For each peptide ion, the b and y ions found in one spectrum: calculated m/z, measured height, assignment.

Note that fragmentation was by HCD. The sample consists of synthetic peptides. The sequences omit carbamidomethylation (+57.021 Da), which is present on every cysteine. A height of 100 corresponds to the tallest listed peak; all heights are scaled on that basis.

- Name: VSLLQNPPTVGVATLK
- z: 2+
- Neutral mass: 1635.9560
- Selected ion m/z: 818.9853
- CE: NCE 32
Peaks
147.113 2 "y1"
187.108 5 "b2"
260.197 3 "y2"
300.192 21 "b3"
361.245 4 "y3"
413.276 9 "b4"
432.282 9 "y4"
443.274 5 "y9++"
491.800 19 "y10++"
531.350 2 "y5"
541.334 4 "b5"
588.372 16 "y6"
655.377 6 "b6"
687.440 4 "y7"
788.488 4 "y8"
885.540 16 "y9"
950.531 1 "b9"
982.593 100 "y10"
1096.636 26 "y11"
1224.695 6 "y12"
1337.779 1 "y13"

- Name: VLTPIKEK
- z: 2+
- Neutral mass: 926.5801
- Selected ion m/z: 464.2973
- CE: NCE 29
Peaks
147.113 15 "y1"
213.160 75 "b2"
276.155 4 "y2"
307.697 20 "y5++"
314.207 15 "b3"
358.221 29 "y6++"
404.250 20 "y3"
414.763 2 "y7++"
517.334 6 "y4"
614.387 100 "y5"
715.435 93 "y6"
828.519 19 "y7"

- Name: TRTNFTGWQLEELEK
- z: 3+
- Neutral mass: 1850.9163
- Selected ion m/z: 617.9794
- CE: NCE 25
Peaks
147.113 10 "y1"
258.156 2 "b2"
276.155 9 "y2"
310.661 3 "b5++"
361.185 8 "b6++"
380.708 6 "y6++"
389.239 9 "y3"
389.696 4 "b7++"
444.737 9 "y7++"
473.247 10 "b4"
482.735 21 "b8++"
518.282 14 "y4"
537.777 10 "y8++"
546.765 16 "b9++"
603.307 7 "b10++"
616.812 2 "y10++"
620.315 28 "b5"
647.325 51 "y5"
667.828 2 "b11++"
721.363 34 "b6"
732.349 3 "b12++"
760.409 100 "y6"
778.384 86 "b7"
853.413 4 "b14++"
888.467 52 "y7"
964.464 26 "b8"
1074.547 7 "y8"
1092.522 12 "b9"
1131.568 18 "y9"
1205.606 1 "b10"
1232.616 2 "y10"

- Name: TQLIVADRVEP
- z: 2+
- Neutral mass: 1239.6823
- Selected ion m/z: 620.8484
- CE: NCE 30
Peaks
230.114 100 "b2"
343.198 63 "b3"
456.282 11 "b4"
500.283 17 "y4"
555.350 2 "b5"
615.310 14 "y5"
686.347 41 "y6"
785.415 75 "y7"
898.499 49 "y8"
1011.583 53 "y9"

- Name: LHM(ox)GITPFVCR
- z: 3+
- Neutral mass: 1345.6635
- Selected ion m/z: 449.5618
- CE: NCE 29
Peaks
175.119 14 "y1"
251.150 17 "b2"
335.150 8 "y2"
335.173 5 "b6++"
339.673 56 "y5++"
383.699 1 "b7++"
390.197 4 "y6++"
398.186 8 "b3"
434.218 53 "y3"
455.207 18 "b4"
568.291 23 "b5"
581.286 63 "y4"
669.339 9 "b6"
678.339 100 "y5"
779.387 6 "y6"

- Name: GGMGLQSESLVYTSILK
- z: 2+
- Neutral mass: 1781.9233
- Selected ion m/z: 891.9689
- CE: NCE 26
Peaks
147.113 5 "y1"
246.091 3 "b3"
260.197 13 "y2"
303.112 27 "b4"
373.281 5 "y3"
416.196 37 "b5"
460.313 19 "y4"
544.255 22 "b6"
561.361 25 "y5"
631.287 8 "b7"
684.374 4 "y12++"
724.424 58 "y6"
740.917 4 "y13++"
760.329 7 "b8"
769.427 3 "y14++"
823.492 31 "y7"
834.948 9 "y15++"
847.361 4 "b9"
936.576 21 "y8"
960.445 7 "b10"
1023.608 52 "y9"
1059.514 9 "b11"
1152.651 41 "y10"
1239.683 100 "y11"
1367.742 56 "y12"
1480.826 4 "y13"
1537.847 4 "y14"

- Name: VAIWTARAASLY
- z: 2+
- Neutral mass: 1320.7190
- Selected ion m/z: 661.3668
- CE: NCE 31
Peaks
171.113 49 "b2"
182.081 63 "y1"
284.197 22 "b3"
295.165 20 "y2"
399.735 2 "b7++"
470.276 8 "b4"
470.772 2 "b9++"
514.288 2 "b10++"
519.772 2 "y9++"
570.830 1 "b11++"
571.324 3 "b5"
680.373 8 "y6"
751.410 28 "y7"
798.462 6 "b7"
852.457 84 "y8"
869.499 5 "b8"
940.536 19 "b9"
1027.568 40 "b10"
1038.537 100 "y9"
1140.652 16 "b11"
1151.621 19 "y10"
1222.658 11 "y11"

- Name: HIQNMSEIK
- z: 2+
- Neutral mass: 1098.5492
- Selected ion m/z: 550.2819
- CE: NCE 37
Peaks
147.113 97 "y1"
247.130 2 "b4++"
251.150 100 "b2"
260.197 77 "y2"
312.650 3 "b5++"
379.209 16 "b3"
389.239 8 "y3"
476.271 26 "y4"
493.252 50 "b4"
607.312 15 "y5"
624.292 40 "b5"
711.324 20 "b6"
721.355 19 "y6"
840.367 49 "b7"
849.413 37 "y7"
953.451 5 "b8"
962.498 30 "y8"

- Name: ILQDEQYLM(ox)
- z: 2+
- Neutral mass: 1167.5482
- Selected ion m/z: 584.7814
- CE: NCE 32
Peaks
166.053 100 "y1"
227.175 9 "b2"
279.137 27 "y2"
355.234 4 "b3"
442.201 6 "y3"
470.261 2 "b4"
570.259 2 "y4"
599.304 6 "b5"
727.362 11 "b6"
890.425 7 "b7"